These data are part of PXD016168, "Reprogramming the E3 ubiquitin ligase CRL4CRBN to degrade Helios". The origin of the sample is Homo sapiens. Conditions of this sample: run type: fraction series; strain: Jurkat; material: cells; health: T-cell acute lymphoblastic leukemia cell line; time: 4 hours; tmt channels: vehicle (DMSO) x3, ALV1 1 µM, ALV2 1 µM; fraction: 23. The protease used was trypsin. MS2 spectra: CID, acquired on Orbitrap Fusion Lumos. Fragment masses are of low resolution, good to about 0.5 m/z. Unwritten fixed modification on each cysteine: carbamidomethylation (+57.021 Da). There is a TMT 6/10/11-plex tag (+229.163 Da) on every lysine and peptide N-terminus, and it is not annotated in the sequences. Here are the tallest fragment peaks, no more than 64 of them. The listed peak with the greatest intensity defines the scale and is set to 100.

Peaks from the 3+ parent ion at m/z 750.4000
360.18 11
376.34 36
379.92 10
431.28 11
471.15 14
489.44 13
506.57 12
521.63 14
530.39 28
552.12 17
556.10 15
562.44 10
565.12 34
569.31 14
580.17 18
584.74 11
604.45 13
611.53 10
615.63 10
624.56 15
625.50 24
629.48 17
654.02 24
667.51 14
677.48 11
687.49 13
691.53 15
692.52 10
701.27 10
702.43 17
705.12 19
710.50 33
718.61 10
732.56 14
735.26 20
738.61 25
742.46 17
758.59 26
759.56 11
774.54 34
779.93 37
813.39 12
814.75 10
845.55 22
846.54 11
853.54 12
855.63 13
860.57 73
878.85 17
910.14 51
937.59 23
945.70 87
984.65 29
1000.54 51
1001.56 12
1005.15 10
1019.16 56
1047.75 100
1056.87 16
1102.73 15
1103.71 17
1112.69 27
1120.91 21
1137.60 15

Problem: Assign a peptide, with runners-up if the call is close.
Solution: AAVSALLEQHGLQGDVAFGH
Confidence: very high
Other contenders: none

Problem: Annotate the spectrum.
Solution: {"y3+": 360.18, "y4+": 431.28, "y5+": 530.39, "y16+++": 565.12, "y11++": 569.31, "b10++": 625.50, "b5+": 629.48, "b11++": 654.02, "y7+": 702.43, "b12++": 710.50, "b6+": 742.46, "b13++": 774.54, "y8-NH3+": 813.39, "b7+": 855.63, "b15++": 860.57, "b16++": 910.14, "b17++": 945.70, "b8+": 984.65, "y10+": 1000.54, "y10+ M+1": 1001.56, "b18++": 1019.16, "b19++": 1047.75, "b9+": 1112.69, "y11+": 1137.60}

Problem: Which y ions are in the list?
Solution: y3, y4, y5, y7, y10, y11 and y16.